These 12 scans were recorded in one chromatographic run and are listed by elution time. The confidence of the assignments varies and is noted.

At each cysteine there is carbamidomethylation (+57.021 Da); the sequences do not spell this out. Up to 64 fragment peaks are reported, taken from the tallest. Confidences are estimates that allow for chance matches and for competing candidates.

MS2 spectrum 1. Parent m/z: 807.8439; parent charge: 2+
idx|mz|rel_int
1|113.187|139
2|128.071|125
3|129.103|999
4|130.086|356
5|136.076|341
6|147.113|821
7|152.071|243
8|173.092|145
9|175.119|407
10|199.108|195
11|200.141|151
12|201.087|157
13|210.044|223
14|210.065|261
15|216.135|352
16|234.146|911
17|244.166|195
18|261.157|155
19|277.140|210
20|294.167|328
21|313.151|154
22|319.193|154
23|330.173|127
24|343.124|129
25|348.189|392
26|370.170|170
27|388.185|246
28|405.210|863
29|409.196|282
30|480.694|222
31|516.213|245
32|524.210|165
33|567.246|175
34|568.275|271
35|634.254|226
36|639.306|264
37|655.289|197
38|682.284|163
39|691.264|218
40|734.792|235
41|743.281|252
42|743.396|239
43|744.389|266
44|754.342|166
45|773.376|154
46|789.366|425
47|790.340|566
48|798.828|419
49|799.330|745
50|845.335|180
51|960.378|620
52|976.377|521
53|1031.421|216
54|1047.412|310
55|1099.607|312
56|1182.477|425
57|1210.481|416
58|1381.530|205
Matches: no reliable match

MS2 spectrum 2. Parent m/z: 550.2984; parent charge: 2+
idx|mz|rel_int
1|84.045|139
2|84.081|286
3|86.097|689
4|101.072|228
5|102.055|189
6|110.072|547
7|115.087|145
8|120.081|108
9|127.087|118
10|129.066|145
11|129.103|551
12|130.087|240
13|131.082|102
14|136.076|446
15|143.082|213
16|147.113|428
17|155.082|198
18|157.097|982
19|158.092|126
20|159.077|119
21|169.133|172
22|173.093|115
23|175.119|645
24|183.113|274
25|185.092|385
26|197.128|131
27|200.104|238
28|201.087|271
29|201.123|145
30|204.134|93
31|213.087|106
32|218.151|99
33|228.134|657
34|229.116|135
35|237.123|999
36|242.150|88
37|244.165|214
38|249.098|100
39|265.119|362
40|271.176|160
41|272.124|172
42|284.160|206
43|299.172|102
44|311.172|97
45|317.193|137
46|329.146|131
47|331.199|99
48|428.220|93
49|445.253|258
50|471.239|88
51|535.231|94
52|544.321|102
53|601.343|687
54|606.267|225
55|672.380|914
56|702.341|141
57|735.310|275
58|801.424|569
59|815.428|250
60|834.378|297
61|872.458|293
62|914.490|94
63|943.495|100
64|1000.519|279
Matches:
#1 SPVIQDQSPK with an M+1 precursor: 0.99
Identified fragments: 84.045 -> imm. Q-NH3; 84.081 -> imm. K-NH3; 86.097 -> imm. L/I; 101.072 -> imm. Q; 129.103 -> y1-H2O; 130.087 -> y1-NH3; 147.113 -> y1; 157.097 -> a2; 185.092 -> b2; 244.165 -> y2; 284.160 -> b3; 331.199 -> y3; 702.341 -> y6; 815.428 -> y7; 914.490 -> y8

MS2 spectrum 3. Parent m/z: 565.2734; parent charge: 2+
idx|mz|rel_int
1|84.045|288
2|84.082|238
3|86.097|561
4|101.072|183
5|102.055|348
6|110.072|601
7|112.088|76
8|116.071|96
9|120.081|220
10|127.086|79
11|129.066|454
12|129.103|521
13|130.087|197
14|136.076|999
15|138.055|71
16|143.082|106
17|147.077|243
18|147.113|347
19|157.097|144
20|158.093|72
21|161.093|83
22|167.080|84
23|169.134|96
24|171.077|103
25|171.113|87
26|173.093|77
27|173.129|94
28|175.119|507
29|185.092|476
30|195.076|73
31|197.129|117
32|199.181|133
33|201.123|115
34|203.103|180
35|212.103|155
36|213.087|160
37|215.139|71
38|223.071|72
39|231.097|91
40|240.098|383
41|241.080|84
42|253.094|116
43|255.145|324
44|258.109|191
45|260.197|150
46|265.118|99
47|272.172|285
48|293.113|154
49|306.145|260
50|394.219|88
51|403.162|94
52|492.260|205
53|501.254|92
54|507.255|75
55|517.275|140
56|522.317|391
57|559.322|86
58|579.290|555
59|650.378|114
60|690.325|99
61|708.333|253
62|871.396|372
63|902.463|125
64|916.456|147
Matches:
#1 DPPFSEAHTK with an M+1 precursor: 0.50
#2 something else: 0.50
Identified fragments: 84.045 -> imm. E-H2O; 84.082 -> imm. K-NH3; 102.055 -> imm. E; 110.072 -> imm. H; 120.081 -> imm. F; 129.103 -> y1-H2O; 130.087 -> y1-NH3; 147.113 -> y1; 185.092 -> a2; 195.076 -> b2-H2O; 213.087 -> b2; 507.255 -> y9++; 916.456 -> y8

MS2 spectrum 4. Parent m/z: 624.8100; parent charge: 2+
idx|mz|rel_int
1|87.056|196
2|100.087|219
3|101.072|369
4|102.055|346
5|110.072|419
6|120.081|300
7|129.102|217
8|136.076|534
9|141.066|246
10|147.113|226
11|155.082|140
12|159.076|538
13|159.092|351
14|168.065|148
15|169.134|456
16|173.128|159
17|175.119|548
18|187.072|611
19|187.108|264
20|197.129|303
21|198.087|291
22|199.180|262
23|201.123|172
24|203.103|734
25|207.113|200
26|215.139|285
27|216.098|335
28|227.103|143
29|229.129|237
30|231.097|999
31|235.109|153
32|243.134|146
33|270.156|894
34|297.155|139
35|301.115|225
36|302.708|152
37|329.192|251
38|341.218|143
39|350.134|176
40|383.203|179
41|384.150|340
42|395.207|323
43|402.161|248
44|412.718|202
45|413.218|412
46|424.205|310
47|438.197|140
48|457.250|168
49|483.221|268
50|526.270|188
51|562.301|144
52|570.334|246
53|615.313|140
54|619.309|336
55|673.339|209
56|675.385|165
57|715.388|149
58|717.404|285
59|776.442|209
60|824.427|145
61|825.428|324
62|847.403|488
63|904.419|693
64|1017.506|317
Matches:
#1 TELGPMSEVER with an M+1 precursor: 0.90
Identified fragments: 102.055 -> imm. E; 175.119 -> y1; 203.103 -> a2; 231.097 -> b2; 424.205 -> y7++; 619.309 -> y5; 847.403 -> y7; 904.419 -> y8; 1017.506 -> y9

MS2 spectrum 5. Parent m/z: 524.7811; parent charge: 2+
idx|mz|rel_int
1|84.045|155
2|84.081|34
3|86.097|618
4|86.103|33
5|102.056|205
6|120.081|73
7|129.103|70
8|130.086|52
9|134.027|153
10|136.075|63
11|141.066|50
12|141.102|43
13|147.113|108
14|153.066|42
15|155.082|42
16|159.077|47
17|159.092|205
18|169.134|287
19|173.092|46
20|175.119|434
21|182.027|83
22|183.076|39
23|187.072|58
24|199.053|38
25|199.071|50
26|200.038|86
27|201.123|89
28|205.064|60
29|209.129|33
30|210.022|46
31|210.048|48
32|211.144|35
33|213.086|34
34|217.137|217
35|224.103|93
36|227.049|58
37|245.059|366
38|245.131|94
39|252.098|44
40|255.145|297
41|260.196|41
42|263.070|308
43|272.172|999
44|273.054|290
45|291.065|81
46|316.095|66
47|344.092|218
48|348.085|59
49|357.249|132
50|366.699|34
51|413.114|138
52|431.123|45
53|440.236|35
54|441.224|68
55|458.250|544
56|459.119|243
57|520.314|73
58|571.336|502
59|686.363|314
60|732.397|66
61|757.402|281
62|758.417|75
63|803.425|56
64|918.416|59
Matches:
#1 LMAPDYPIK with an M+1 precursor: 0.80
#2 something else: 0.20
Identified fragments: 84.081 -> imm. K-NH3; 86.097 -> imm. L/I; 129.103 -> y1-H2O; 130.086 -> y1-NH3; 136.075 -> imm. Y; 147.113 -> y1; 217.137 -> a2; 245.131 -> b2; 260.196 -> y2; 357.249 -> y3; 366.699 -> y6++; 520.314 -> y4; 732.397 -> y6; 803.425 -> y7

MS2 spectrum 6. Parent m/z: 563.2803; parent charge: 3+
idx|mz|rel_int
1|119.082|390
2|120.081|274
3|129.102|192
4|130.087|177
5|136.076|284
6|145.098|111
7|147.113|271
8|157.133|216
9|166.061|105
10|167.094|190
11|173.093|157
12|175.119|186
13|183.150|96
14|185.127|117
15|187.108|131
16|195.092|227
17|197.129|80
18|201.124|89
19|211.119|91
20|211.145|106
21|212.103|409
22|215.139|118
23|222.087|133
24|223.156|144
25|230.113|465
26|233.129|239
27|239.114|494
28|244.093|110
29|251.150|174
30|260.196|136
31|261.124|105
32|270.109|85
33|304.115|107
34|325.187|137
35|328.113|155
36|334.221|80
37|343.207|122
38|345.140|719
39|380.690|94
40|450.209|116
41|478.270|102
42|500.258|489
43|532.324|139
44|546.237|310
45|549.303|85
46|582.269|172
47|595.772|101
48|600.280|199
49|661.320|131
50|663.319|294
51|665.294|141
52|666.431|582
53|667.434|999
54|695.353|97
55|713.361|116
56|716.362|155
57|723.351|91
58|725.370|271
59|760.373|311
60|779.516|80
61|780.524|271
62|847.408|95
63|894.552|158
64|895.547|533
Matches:
#1 HIDFSLQSPYGGGRPG: 0.99
Identified fragments: 120.081 -> imm. F; 136.076 -> imm. Y; 173.093 -> y2; 223.156 -> a2; 251.150 -> b2; 380.690 -> y8++; 500.258 -> y6; 582.269 -> b5-H2O; 600.280 -> b5; 663.319 -> y7; 695.353 -> b6-H2O; 713.361 -> b6; 760.373 -> y8; 847.408 -> y9

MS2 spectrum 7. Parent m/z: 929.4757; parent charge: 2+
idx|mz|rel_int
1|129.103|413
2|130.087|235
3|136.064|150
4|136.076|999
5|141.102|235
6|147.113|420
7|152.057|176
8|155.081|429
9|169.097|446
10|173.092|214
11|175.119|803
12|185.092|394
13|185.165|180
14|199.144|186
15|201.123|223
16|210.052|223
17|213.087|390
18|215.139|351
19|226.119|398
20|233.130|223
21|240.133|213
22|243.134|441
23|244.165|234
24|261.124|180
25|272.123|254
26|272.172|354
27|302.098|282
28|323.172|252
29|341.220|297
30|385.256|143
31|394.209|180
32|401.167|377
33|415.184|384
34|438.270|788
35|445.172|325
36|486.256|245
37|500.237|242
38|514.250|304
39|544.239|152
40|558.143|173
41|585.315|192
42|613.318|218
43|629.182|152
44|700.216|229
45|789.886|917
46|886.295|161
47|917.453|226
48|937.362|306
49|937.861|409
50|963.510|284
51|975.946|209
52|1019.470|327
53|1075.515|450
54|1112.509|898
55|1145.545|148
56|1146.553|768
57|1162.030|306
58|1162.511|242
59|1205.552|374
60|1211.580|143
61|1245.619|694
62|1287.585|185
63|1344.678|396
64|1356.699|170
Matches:
#1 IEGDVVVASAYSH[Oxidation]ELPR: 0.70
#2 something else: 0.30
Identified fragments: 136.076 -> imm. Y; 175.119 -> y1; 215.139 -> a2; 243.134 -> b2; 272.123 -> int. GDV; 272.172 -> y2; 302.098 -> int. EGD; 385.256 -> y3; 401.167 -> int. EGDV; 415.184 -> b4; 486.256 -> a5; 514.250 -> b5; 613.318 -> b6; 917.453 -> y7; 1075.515 -> y9; 1146.553 -> y10; 1245.619 -> y11; 1344.678 -> y12

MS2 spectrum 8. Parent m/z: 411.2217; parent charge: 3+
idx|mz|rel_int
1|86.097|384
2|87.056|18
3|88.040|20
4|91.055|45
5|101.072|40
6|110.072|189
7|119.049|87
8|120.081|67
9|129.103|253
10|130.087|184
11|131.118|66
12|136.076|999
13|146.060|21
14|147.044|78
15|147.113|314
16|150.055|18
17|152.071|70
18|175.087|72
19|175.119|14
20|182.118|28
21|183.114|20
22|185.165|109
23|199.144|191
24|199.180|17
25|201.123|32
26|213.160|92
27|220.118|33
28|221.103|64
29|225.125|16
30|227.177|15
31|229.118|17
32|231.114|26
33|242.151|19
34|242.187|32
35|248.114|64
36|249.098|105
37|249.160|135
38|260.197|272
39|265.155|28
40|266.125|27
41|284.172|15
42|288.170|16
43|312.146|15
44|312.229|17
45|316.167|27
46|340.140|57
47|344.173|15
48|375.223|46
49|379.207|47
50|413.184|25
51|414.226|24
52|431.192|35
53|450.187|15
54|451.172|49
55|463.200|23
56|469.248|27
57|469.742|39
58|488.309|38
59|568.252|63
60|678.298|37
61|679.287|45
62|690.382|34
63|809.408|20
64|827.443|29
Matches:
#1 YLQHW[Oxidation]LDLK: 0.75
#2 something else: 0.25
Identified fragments: 86.097 -> imm. L/I; 88.040 -> imm. D; 101.072 -> imm. Q; 110.072 -> imm. H; 129.103 -> y1-H2O; 130.087 -> y1-NH3; 136.076 -> imm. Y; 147.113 -> y1; 201.123 -> int. LD-CO; 229.118 -> int. LD; 242.151 -> int. LQ; 242.187 -> y2-H2O; 249.160 -> a2; 260.197 -> y2; 266.125 -> int. QH; 288.170 -> int. W[Oxidation]L-CO; 312.146 -> int. HW[Oxidation]-CO; 316.167 -> int. W[Oxidation]L; 340.140 -> int. HW[Oxidation]; 375.223 -> y3; 379.207 -> int. LQH; 414.226 -> y6++; 431.192 -> int. W[Oxidation]LD; 469.248 -> y7-H2O++; 469.742 -> y7-NH3++; 488.309 -> y4; 568.252 -> int. HW[Oxidation]LD; 690.382 -> y5; 827.443 -> y6

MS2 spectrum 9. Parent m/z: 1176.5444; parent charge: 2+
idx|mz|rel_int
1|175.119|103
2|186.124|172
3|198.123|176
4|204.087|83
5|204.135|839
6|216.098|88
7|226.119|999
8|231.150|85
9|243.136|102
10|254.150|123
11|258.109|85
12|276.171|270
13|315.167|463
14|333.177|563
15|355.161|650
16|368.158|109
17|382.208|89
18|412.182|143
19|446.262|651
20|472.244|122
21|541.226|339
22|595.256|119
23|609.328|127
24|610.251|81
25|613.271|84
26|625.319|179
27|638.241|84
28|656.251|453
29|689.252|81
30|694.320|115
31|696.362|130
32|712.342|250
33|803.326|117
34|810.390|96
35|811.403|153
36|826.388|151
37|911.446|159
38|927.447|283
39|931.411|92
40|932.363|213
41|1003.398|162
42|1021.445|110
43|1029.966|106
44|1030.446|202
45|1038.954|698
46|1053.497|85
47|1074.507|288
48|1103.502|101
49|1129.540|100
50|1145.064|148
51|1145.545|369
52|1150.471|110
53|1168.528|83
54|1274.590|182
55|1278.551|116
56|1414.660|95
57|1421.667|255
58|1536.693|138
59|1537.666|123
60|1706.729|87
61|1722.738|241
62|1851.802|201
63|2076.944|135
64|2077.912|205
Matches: unidentified

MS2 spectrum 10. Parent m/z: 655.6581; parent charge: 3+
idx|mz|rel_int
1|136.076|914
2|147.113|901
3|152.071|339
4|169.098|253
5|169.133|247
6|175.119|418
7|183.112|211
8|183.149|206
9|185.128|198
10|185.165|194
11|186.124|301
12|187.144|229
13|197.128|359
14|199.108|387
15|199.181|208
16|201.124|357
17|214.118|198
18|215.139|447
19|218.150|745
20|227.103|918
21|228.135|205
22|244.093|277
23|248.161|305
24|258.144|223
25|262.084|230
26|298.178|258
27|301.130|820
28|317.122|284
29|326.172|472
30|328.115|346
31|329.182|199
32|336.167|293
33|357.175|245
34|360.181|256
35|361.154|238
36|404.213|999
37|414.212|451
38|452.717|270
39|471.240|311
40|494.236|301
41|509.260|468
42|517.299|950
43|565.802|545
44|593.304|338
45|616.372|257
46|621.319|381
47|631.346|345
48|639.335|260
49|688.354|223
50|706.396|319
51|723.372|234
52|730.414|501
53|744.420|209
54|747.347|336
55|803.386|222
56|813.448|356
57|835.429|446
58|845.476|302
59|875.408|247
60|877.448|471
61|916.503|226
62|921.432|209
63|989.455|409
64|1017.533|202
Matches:
#1 YHLGP[Oxidation]YQNVM[Oxidation]NVIGEAK: 0.75
#2 something else: 0.25
Identified fragments: 136.076 -> imm. Y; 147.113 -> y1; 201.124 -> y2-NH3; 218.150 -> y2; 301.130 -> b2; 329.182 -> y3-H2O; 361.154 -> int. NVM[Oxidation]; 404.213 -> y4; 414.212 -> b3; 471.240 -> b4; 517.299 -> y5; 616.372 -> y6; 730.414 -> y7; 747.347 -> b6; 813.448 -> y8-CH4SO; 875.408 -> b7; 877.448 -> y8; 989.455 -> b8

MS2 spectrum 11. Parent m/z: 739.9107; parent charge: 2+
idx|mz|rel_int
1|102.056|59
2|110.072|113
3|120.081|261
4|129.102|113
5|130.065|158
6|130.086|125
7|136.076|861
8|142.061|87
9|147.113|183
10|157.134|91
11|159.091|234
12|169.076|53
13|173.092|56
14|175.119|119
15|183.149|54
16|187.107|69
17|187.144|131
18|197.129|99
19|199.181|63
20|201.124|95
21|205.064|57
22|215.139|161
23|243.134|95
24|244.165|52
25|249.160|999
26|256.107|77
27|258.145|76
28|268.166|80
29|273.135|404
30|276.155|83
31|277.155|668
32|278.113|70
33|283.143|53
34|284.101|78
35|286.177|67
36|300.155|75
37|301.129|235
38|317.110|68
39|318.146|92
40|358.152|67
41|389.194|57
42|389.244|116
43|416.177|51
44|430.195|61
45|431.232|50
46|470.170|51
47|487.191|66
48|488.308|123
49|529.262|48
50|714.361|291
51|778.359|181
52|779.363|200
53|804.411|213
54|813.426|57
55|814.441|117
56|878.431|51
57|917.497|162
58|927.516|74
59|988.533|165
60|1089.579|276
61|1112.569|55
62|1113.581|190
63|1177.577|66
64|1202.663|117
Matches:
#1 YLITALSNDVLEK: 0.99
Identified fragments: 102.056 -> imm. E; 129.102 -> y1-H2O; 130.086 -> y1-NH3; 136.076 -> imm. Y; 147.113 -> y1; 173.092 -> int. TA; 187.144 -> int. IT-CO; 197.129 -> int. IT-H2O; 201.124 -> int. LS; 215.139 -> int. IT; 243.134 -> int. LE; 249.160 -> a2; 258.145 -> y2-H2O; 268.166 -> int. ITA-H2O; 276.155 -> y2; 277.155 -> b2; 286.177 -> int. ITA; 317.110 -> int. SND; 389.244 -> y3; 416.177 -> int. SNDV; 430.195 -> int. LSND; 488.308 -> y4; 804.411 -> y7; 917.497 -> y8; 988.533 -> y9; 1089.579 -> y10; 1202.663 -> y11

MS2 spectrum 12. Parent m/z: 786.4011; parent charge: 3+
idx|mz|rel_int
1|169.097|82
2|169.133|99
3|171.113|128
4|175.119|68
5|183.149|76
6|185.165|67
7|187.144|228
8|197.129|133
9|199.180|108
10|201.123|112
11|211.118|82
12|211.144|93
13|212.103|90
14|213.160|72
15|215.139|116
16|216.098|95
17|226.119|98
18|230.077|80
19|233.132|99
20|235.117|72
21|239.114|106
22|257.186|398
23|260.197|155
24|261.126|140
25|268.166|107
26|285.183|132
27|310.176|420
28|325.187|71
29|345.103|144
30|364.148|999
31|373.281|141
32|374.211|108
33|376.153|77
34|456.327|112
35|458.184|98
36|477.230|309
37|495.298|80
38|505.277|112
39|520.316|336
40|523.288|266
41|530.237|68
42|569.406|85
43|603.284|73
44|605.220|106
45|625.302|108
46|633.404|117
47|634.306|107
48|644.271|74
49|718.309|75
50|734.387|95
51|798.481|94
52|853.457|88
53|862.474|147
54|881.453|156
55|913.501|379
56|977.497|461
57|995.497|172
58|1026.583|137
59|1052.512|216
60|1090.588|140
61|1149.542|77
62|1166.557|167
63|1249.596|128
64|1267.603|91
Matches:
#1 FRGGIFGIIETNGHLW[Dioxidation]NTHR: 0.35
#2 something else: 0.65
Identified fragments: 175.119 -> y1; 625.302 -> y10-H2O++; 634.306 -> y10++; 995.497 -> y7; 1052.512 -> y8; 1166.557 -> y9; 1249.596 -> y10-H2O; 1267.603 -> y10

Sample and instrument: The study covers Caenorhabditis elegans and Homo sapiens. The peptides come from proteins digested with trypsin. Note that the data were acquired on Q Exactive HF with HCD fragmentation.